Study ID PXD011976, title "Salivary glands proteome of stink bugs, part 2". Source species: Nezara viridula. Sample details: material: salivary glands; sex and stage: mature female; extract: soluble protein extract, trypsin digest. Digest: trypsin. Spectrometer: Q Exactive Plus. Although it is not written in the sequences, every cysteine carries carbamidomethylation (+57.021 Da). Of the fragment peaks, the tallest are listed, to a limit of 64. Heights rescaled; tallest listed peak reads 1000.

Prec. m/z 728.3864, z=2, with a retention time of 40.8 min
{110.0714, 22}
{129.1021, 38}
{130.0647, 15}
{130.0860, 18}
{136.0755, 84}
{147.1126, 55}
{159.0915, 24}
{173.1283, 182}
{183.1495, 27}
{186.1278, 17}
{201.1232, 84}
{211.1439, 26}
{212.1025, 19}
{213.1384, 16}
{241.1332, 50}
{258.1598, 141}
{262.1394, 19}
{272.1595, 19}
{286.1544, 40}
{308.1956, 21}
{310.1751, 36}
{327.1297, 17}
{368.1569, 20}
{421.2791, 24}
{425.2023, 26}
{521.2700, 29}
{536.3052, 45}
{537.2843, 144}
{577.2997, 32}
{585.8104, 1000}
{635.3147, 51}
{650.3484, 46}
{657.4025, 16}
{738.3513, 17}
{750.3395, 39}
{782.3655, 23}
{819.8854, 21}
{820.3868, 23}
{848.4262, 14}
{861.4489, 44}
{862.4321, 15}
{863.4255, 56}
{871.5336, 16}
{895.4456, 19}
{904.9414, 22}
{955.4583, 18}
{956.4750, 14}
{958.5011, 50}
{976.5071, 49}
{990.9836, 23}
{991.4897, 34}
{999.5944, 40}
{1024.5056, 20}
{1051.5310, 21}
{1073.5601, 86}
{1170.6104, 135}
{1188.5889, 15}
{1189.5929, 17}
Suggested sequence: WVPPLIDNPNYK
How sure: 99%
Mods: none; Elemental formula: C70H102N16O18; Theoretical neutral mass: 1454.7558 Da; Mass error: +1.7 ppm; Share of listed intensity explained: 72%; Bonds covered: 9 of 11; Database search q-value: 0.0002; From protein: Calnexin (NEZAVI_LOCUS4193, A0A9P0GZK9); Species: Nezara viridula; Precursor neutral mass: 1454.758 Da
Assignments:
{110.0714, 22} (unknown)
{129.1021, 38} (y1-H2O)
{130.0647, 15} (unknown)
{130.0860, 18} (y1-NH3)
{136.0755, 84} (imm(Y))
{147.1126, 55} (y1)
{159.0915, 24} (imm(W))
{173.1283, 182} (unknown)
{183.1495, 27} (int(PL-CO))
{186.1278, 17} (unknown)
{201.1232, 84} (unknown)
{211.1439, 26} (int(PL))
{212.1025, 19} (int(NP))
{213.1384, 16} (unknown)
{241.1332, 50} (unknown)
{258.1598, 141} (a2)
{262.1394, 19} (unknown)
{272.1595, 19} (unknown)
{286.1544, 40} (b2)
{308.1956, 21} (int(PPL))
{310.1751, 36} (y2)
{327.1297, 17} (int(DNP))
{368.1569, 20} (unknown)
{421.2791, 24} (int(PPLI))
{425.2023, 26} (unknown)
{521.2700, 29} (y4)
{536.3052, 45} (int(PPLID))
{537.2843, 144} (y9++)
{577.2997, 32} (y10-NH3++)
{585.8104, 1000} (y10++)
{635.3147, 51} (y5)
{650.3484, 46} (int(PPLIDN))
{657.4025, 16} (unknown)
{738.3513, 17} (unknown)
{750.3395, 39} (y6)
{782.3655, 23} (unknown)
{819.8854, 21} (unknown)
{820.3868, 23} (unknown)
{848.4262, 14} (unknown)
{861.4489, 44} (unknown)
{862.4321, 15} (unknown)
{863.4255, 56} (y7)
{871.5336, 16} (unknown)
{895.4456, 19} (unknown)
{904.9414, 22} (unknown)
{955.4583, 18} (unknown)
{956.4750, 14} (unknown)
{958.5011, 50} (y8-H2O)
{976.5071, 49} (y8)
{990.9836, 23} (unknown)
{991.4897, 34} (unknown)
{999.5944, 40} (unknown)
{1024.5056, 20} (unknown)
{1051.5310, 21} (unknown)
{1073.5601, 86} (y9)
{1170.6104, 135} (y10)
{1188.5889, 15} (unknown)
{1189.5929, 17} (unknown)